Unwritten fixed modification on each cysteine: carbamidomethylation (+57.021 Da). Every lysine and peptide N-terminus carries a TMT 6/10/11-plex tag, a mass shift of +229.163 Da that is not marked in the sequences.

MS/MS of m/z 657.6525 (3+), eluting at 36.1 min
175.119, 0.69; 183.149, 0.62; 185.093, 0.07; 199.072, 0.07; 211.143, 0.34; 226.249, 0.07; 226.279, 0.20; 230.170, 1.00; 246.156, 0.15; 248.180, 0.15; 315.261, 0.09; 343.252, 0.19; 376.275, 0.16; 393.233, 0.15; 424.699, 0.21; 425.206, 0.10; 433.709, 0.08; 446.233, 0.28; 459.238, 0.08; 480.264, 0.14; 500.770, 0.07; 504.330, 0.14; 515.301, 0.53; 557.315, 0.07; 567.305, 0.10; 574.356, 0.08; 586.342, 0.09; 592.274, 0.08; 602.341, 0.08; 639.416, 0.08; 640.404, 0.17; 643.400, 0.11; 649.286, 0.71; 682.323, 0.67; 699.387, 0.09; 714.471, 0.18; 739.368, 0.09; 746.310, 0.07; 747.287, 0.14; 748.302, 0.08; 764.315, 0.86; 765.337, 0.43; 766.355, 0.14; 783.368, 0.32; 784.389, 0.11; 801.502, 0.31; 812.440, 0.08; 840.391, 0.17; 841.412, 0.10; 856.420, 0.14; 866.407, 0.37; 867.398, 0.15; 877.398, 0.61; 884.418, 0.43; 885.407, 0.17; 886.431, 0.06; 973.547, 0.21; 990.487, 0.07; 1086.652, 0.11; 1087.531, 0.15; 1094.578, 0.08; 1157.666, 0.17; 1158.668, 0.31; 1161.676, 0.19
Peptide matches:
1) YSSDTTPLLN[+0.9840]GSSQDR (very strong)
PTMs: deamidation on N10 | Share of listed intensity explained: 47% | Bond coverage: 12 of 15 | Species: Homo sapiens
Interpreted peaks:
mz,ion
230.170,tag ion
764.315,y7
649.286,y6
175.119,y1
682.323,b4
877.398,y8
884.418,b6
866.407,b6-H2O
783.368,b5
393.233,b1
1087.531,y10
747.287,y7-NH3
856.420,a6
480.264,b2
567.305,b3
592.274,y5
990.487,y9
746.310,y7-H2O

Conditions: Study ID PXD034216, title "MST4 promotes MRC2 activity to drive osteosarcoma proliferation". The sample under study is from Homo sapiens. The sample: strain: SaOS-2; material: osteosarcoma cells; tmt mix: MST4 overexpression and empty vector control, three replicates each. The proteins were cleaved with trypsin. The peptide ions were fragmented by HCD; the mass spectrometer was Orbitrap Fusion.